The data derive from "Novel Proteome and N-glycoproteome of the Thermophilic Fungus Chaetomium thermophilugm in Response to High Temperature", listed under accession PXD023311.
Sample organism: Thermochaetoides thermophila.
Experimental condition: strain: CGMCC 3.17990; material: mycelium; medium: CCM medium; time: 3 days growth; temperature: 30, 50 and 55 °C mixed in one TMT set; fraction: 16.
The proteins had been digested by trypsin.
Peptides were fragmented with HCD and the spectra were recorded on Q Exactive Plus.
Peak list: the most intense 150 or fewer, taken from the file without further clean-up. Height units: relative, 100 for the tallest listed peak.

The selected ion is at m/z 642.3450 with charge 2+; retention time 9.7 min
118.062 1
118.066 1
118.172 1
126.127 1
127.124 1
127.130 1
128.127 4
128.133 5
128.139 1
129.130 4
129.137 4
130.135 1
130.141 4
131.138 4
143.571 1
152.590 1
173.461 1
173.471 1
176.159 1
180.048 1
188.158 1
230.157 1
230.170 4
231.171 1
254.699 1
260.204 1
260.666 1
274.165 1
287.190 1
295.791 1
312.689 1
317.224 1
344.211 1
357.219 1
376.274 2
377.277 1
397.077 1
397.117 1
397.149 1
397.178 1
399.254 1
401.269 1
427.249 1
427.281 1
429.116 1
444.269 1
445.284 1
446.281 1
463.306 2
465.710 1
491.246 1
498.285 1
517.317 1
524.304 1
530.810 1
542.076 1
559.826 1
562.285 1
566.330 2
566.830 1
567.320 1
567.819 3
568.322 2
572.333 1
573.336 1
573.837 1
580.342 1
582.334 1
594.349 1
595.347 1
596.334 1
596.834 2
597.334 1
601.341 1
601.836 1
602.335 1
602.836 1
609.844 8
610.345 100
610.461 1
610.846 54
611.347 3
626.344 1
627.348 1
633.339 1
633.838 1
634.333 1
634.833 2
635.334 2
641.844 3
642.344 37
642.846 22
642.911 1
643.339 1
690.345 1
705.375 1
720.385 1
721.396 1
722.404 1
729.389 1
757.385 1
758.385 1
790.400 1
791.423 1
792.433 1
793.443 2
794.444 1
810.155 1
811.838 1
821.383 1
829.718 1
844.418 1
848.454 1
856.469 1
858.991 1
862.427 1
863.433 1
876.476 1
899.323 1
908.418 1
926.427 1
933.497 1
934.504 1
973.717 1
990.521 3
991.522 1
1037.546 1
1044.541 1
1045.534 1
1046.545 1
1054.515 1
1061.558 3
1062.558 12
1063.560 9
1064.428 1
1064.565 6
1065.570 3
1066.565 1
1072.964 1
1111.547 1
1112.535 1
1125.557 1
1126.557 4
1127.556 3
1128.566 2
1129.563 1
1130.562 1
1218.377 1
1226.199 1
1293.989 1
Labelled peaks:
| m/z | ion |
|---|---|
| 610.345 | precursor-CH4SO++ |
| 610.846 | precursor-CH4SO++ isotope |
| 642.344 | precursor++ |
| 642.846 | precursor++ isotope |
| 128.133 | reporter |
| 128.127 | reporter |
| 230.170 | whole tag |
| 129.130 | reporter |
| 129.137 | reporter |
| 130.141 | reporter |
| 131.138 | reporter |
| 611.347 | precursor-CH4SO++ 2nd isotope |
| 793.443 | y5+ |
| 463.306 | y2+ |
| 376.274 | y1+ |
| 722.404 | y4+ |
| 594.349 | y3+ |
| 127.130 | reporter |
| 626.344 | b5-CH4SO+ |
| 757.385 | b6-CH4SO+ |
| 633.339 | precursor-H2O++ |
| 933.497 | y7-CH4SO+ |
| 844.418 | b7-CH4SO+ |
| 287.190 | b1+ |
| 126.127 | reporter |
| 794.444 | y5+ isotope |
| 127.124 | reporter |
| 427.249 | b3-CH4SO+ |
| 498.285 | b4-CH4SO+ |
| 633.838 | precursor-H2O++ isotope |
| 595.347 | y3+ isotope |
| 562.285 | b4+ |
| 690.345 | b5+ |
| 876.476 | y6-CH4SO+ |
| 627.348 | b5-CH4SO+ isotope |
| 758.385 | b6-CH4SO+ isotope |
| 491.246 | b3+ |
| 934.504 | y7-CH4SO+ isotope |
| 344.211 | b2+ |
| 908.418 | b7+ |
| 821.383 | b6+ |
| 130.135 | reporter |
| 377.277 | y1+ isotope |
| 705.375 | y4-NH3+ |
| 128.139 | reporter |
| 231.171 | whole tag isotope |
| 446.281 | y2-NH3+ |
Peptide: [TMT6plex]-GGM[Oxidation]AQMSK[TMT6plex] - good, 90%
Molecular formula: C47[13C]8H96N12[15N]2O16S2 | Intensity explained: 73% | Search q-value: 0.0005 | Source protein: Glucanase (CTHT_0031000, G0S477) | Residues: 370-377 | Precursor neutral mass: 1282.675 Da | Residues whose order the peaks leave open: none